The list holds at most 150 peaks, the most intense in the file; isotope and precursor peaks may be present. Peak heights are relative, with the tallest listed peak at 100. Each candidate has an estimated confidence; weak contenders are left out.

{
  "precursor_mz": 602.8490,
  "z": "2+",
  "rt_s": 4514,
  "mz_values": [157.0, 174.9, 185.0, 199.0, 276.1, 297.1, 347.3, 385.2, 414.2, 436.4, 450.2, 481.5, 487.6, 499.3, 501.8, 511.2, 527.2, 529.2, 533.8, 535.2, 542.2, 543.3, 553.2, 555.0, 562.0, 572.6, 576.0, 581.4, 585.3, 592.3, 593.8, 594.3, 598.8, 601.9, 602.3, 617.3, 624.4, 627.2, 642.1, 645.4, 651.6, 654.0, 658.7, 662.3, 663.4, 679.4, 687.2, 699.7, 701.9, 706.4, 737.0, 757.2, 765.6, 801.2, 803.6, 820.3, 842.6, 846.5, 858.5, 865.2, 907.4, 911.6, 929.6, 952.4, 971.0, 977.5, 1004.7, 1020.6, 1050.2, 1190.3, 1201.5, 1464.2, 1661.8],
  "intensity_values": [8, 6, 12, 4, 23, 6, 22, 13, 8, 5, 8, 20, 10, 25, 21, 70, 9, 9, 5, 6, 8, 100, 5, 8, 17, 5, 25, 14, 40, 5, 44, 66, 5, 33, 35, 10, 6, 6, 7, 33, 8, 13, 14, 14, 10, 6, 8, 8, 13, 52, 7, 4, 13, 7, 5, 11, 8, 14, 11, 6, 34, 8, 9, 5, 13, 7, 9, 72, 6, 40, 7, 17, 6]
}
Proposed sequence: AILSNYPVATR
Match probability: 99%
Precursor mass error: +18.5 ppm
Backbone bonds with an ion: 7 of 10
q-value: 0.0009
Protein: Fumarate hydratase class I (fumA, A0A975BU05)
Measured neutral mass: 1203.683 Da
Fragment annotation:
157.0 → y1-H2O or a2
185.0 → b2
276.1 → y2
347.3 → y3
385.2 → b4
499.3 → b5
501.8 → y9-H2O++
511.2 → y9++
543.3 → y5
594.3 → precursor-H2O++
645.4 → b6-NH3
662.3 → b6
706.4 → y6
820.3 → y7
858.5 → b8
907.4 → y8
911.6 → b9-H2O
929.6 → b9
1020.6 → y9

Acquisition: Origin (species): Desulfonema magnum str. Montpellier. Recorded for this sample: material: cells; medium: 4-hydroxybenzoate; extract: whole-cell lysate, in-solution tryptic digest (shotgun). Digested with trypsin. Instrument = Bruker Daltonics amaZon series. Fragment m/z values are accurate only to about 0.5.